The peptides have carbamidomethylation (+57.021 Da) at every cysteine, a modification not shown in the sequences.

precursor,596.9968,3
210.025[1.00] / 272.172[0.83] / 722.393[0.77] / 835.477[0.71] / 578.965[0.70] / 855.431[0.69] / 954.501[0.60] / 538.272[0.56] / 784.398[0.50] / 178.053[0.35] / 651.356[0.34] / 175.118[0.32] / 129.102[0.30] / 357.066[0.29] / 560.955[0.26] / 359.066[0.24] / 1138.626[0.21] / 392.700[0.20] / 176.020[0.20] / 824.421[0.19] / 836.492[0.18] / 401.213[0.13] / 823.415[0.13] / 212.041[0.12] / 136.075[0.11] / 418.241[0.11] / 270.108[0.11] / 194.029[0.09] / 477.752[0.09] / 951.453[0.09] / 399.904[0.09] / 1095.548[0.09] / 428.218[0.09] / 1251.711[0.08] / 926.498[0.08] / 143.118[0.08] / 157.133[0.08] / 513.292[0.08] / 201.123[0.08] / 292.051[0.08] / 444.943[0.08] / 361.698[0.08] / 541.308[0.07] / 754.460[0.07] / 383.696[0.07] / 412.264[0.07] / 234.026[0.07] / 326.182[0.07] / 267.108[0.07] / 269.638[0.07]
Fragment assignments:
| m/z | ion |
|---|---|
| 175.118 | y1 |
| 267.108 | HE internal |
| 269.638 | y4^2+ |
| 272.172 | y2 |
| 326.182 | y5^2+ |
| 361.698 | y6^2+ |
| 383.696 | b7-H2O^2+ |
| 392.700 | b7^2+ |
| 401.213 | y3 |
| 412.264 | b4 |
| 418.241 | y7^2+ |
| 428.218 | b8^2+ |
| 477.752 | b9^2+ |
| 538.272 | y4 |
| 541.308 | b5 |
| 651.356 | y5 |
| 722.393 | y6 |
| 784.398 | b7 |
| 835.477 | y7 |
| 855.431 | b8 |
| 926.498 | a9 |
| 954.501 | b9 |
| 1138.626 | b11 |
| 1251.711 | b12 |
Peptide matches: {"LRAAEQDAVLALHEPR": "99%"}
Precursor error: +2.4 ppm; Bond coverage: 11 of 15; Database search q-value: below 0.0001; Source protein: Probable hemin degrading factor (PA4709, Q9HV89); Protein's organism: Pseudomonas aeruginosa; Residues the ladder does not order: L1-A4, Q6-D7

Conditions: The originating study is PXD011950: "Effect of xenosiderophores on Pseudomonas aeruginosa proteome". Taxon: Pseudomonas aeruginosa PAO1. Sample details: strain: PAO1; material: cell lysate; medium: iron-starvation medium. Proteins were cut into peptides with trypsin. Measurements were performed with Q Exactive as the instrument.